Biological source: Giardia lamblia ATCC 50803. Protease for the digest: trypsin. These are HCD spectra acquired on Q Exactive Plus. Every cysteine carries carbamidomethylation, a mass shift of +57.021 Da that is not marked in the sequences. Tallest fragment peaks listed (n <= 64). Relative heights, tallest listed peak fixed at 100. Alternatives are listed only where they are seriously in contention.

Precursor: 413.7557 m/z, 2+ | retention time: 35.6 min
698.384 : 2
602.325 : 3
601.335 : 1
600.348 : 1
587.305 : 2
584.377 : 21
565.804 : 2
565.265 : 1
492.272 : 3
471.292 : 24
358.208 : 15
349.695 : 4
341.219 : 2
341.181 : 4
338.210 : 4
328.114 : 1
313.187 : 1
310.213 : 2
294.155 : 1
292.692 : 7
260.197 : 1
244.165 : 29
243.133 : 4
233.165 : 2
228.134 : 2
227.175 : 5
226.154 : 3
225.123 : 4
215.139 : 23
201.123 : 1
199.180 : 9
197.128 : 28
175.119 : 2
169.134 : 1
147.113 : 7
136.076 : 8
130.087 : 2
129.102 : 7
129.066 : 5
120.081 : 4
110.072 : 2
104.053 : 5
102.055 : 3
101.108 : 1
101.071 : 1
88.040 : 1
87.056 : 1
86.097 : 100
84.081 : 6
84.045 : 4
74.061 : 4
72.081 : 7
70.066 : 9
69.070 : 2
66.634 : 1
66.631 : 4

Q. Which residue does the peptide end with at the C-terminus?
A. The residue is lysine (K).

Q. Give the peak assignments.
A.
- 86.097: L/I immonium
- 244.165: y2
- 471.292: y4
- 215.139: a2
- 584.377: y5
- 358.208: y3
- 199.180: internal II-CO
- 70.066: P immonium
- 129.102: y1-H2O
- 292.692: y5(2+)
- 147.113: y1
- 84.081: K-NH3 immonium
- 227.175: internal II
- 243.133: b2
- 341.181: y3-NH3
- 84.045: E-H2O immonium
- 338.210: b3-H2O
- 225.123: b2-H2O
- 226.154: y2-H2O
- 102.055: a1
- 341.219: internal ILN
- 228.134: internal LN
- 130.087: y1-NH3
- 87.056: N immonium
- 101.108: K immonium

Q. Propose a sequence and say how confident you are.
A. EIILNPK [very high]

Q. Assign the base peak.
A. At m/z 86.097 the ion is L/I immonium, which denotes the immonium ion of leucine or isoleucine.

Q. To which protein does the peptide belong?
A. Protein disulfide isomerase PDI4 (GL50803_00103713, A8B3I4, Giardia intestinalis), residues 254 to 260.